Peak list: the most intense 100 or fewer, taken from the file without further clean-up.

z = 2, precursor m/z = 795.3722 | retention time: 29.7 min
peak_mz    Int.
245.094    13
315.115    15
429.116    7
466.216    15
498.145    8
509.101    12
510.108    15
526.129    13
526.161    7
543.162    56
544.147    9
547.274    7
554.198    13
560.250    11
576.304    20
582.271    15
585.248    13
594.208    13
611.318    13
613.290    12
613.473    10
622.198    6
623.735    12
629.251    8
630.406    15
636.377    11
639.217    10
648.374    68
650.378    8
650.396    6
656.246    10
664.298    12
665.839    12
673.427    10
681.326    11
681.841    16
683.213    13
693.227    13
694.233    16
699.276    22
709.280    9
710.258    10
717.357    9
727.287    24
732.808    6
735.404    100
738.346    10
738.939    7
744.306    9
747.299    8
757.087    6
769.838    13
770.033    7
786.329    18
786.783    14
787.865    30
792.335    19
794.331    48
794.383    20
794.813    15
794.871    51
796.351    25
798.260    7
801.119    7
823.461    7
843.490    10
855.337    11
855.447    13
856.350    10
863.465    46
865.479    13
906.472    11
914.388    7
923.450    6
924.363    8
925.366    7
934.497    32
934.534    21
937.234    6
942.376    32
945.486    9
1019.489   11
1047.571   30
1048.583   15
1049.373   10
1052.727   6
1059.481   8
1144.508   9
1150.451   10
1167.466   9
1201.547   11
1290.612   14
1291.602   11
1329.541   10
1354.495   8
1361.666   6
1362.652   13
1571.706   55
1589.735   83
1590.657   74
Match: NNAY[Phospho]LAQSPQLYK (confident, 99%)
Mods: phosphorylation on Y4 | Calculated mass: 1588.7287 Da | Precursor mass error: +0.7 ppm | Share of listed intensity explained: 37% | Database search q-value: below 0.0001 | Protein match: Aspartate--tRNA ligase, cytoplasmic (DARS1, P14868) | Residues: 242-254 | Measured neutral mass: 1588.730 Da
Assigned peaks: 429.116 = internal NAY[Phospho]; 526.129 = b4-NH3; 543.162 = b4; 639.217 = b5-NH3; 648.374 = y5; 656.246 = b5; 681.326 = y11²⁺; 709.280 = b6-H2O; 710.258 = b6-NH3; 727.287 = b6; 735.404 = y6; 738.346 = y12²⁺; 855.337 = b7; 863.465 = y7; 924.363 = b8-H2O; 925.366 = b8-H2O 13C; 934.497 = y8; 942.376 = b8; 1047.571 = y9; 1048.583 = y9 13C; 1150.451 = b10-NH3; 1167.466 = b10; 1290.612 = y10; 1361.666 = y11; 1589.735 = parent

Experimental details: Species: Homo sapiens. Recorded for this sample: strain: HEK293T; material: cell lysate; extract: TiO2 phosphopeptide enrichment. Enzyme: trypsin.